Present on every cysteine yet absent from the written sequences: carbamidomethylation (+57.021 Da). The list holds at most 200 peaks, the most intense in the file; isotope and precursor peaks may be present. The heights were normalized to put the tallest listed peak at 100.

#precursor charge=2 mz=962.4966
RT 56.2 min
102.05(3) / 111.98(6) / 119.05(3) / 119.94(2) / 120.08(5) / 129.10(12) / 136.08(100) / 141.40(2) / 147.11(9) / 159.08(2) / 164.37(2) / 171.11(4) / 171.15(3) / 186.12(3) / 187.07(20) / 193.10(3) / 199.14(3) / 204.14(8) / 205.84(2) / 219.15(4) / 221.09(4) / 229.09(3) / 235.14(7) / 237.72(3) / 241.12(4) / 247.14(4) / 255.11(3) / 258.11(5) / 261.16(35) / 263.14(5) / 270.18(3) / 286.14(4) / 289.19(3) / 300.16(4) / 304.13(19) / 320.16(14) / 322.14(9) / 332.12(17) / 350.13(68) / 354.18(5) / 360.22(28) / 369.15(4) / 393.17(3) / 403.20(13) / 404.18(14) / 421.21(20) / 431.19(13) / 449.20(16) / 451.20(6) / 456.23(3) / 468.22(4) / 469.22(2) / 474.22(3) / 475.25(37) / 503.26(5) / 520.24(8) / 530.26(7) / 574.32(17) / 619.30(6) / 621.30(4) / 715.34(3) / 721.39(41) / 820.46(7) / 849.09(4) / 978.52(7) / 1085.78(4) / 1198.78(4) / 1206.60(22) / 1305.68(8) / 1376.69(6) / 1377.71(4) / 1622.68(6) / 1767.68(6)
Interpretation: EGYVVAVNNGTVFVDVGGK 99%
Modifications: none | Formula: C86H134N22O28 | Precursor mass error: +2.5 ppm | Share of listed intensity explained: 77% | Cleavages seen: 14 of 18 | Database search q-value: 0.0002 | Protein match: Cytidylate kinase (cmk, S6A0W4) | Position in protein: 265-283 | Observed mass: 1922.979 Da
Identified fragments: 102.05 a1, 120.08 imm(F), 129.10 y1-H2O, 136.08 imm(Y), 147.11 y1, 159.08 a2, 171.11 internal-VA, 171.15 internal-VV-CO, 186.12 y2-H2O, 187.07 b2, 193.10 internal-GY-CO, 199.14 internal-VV, 204.14 y2, 219.15 internal-VF-CO, 221.09 internal-GY, 229.09 internal-NN, 235.14 internal-YV-CO, 247.14 internal-VF, 261.16 y3, 263.14 internal-YV, 270.18 internal-VVA, 320.16 internal-GYV, 322.14 a3, 332.12 b3-H2O, 350.13 b3, 360.22 y4, 421.21 a4, 431.19 b4-H2O, 449.20 b4, 475.25 y5, 530.26 b5-H2O, 574.32 y6, 619.30 b6, 721.39 y7, 820.46 y8, 978.52 y10, 1206.60 y12, 1305.68 y13

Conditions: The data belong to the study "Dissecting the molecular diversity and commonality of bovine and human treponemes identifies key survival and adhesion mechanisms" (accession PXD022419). Conditions of this sample: organism: Treponema pedis; material: cell pellet. Protease for the digest: trypsin. The instrument used was Q Exactive.